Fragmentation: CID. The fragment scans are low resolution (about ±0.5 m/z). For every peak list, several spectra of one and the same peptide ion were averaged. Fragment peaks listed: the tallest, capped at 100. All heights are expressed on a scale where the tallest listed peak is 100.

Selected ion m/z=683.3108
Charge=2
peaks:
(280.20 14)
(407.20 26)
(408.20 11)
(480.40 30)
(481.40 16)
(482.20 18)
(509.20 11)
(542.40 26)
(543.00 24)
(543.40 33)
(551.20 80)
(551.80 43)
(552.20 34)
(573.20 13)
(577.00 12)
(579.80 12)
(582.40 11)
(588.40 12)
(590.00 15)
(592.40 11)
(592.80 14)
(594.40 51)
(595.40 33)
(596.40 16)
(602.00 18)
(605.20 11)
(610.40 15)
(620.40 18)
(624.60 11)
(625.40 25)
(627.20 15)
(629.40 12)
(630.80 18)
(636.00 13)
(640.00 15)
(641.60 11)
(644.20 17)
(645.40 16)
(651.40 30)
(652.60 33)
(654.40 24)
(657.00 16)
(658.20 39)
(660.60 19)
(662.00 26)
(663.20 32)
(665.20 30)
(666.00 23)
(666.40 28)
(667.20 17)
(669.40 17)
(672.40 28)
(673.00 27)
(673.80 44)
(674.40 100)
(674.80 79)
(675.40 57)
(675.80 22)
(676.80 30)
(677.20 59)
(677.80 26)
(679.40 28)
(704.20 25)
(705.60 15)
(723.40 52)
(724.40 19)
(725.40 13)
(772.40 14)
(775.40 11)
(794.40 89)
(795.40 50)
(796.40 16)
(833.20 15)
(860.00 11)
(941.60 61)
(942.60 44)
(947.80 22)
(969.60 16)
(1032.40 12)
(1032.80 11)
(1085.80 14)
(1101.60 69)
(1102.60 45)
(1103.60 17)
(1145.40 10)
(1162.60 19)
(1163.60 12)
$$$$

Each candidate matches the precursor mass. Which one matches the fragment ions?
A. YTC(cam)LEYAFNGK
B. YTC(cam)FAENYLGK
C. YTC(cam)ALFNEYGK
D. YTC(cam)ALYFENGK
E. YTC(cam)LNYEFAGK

B, peptide YTC(cam)FAENYLGK.

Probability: 0.99
Matched peaks: 480.40 -> y4, 594.40 -> y5, 723.40 -> y6, 794.40 -> y7, 941.60 -> y8, 1101.60 -> y9, 602.00 -> y10^2, 772.40 -> b6, 1162.60 -> b9, 407.20 -> b3-18, 625.40 -> b5-18, 674.40 -> p-18^2, 724.40 -> y6 isotope, 795.40 -> y7 isotope, 942.60 -> y8 isotope, 1102.60 -> y9 isotope, 1163.60 -> b9 isotope